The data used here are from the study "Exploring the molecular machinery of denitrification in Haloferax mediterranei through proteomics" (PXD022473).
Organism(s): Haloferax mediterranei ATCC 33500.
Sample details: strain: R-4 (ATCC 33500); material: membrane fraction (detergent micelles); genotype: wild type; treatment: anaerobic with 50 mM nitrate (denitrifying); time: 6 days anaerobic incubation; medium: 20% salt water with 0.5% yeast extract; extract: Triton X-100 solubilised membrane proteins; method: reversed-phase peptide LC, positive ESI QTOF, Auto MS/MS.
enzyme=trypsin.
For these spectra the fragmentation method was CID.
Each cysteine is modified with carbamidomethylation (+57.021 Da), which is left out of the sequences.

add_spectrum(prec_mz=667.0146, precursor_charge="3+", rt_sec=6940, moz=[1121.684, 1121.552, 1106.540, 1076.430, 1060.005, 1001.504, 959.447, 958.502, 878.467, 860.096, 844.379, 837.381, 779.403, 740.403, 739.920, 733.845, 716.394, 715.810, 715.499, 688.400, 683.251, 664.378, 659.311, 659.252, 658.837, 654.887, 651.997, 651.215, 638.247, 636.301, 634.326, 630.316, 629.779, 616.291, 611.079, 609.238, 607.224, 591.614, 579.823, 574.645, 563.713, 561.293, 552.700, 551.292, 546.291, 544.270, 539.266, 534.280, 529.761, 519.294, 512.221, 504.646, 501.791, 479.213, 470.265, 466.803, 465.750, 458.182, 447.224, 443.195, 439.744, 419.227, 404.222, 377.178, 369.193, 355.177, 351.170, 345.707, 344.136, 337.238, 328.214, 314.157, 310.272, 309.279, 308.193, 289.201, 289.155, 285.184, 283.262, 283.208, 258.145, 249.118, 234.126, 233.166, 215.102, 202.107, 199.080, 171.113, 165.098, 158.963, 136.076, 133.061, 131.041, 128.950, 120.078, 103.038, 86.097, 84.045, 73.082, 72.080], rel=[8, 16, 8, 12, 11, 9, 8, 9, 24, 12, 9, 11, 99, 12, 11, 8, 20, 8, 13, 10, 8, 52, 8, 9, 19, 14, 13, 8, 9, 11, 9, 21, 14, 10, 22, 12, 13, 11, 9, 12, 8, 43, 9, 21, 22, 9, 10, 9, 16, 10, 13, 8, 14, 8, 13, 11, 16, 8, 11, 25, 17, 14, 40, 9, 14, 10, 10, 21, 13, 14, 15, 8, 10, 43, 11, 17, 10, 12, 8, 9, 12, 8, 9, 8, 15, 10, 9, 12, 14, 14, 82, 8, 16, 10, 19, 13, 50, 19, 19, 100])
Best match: LGEFVGLQNYVDLFTGAR [0.99]
Chemical formula: C92H139N23O27
Mass error: +0.4 ppm
Cleavages seen: 10 of 17
Neutral mass: 1998.022 Da
Order taken from the database: L1-G2, E3-F4, G6-L7, Q8-N9, T15-R18
Fragment assignments: 72.08 -> immonium V; 779.40 -> y7; 136.08 -> immonium Y; 664.38 -> y6; 86.10 -> immonium L/I; 404.22 -> y4; 878.47 -> y8; 546.29 -> b5; 551.29 -> y5; 716.39 -> b7; 84.05 -> immonium E-H2O; 73.08 -> immonium V 13C; 120.08 -> immonium F; 439.74 -> y8²⁺; 1121.55 -> b10; 419.23 -> a4; 171.11 -> b2; 447.22 -> b4; 688.40 -> a7; 958.50 -> b9; 377.18 -> NYV internal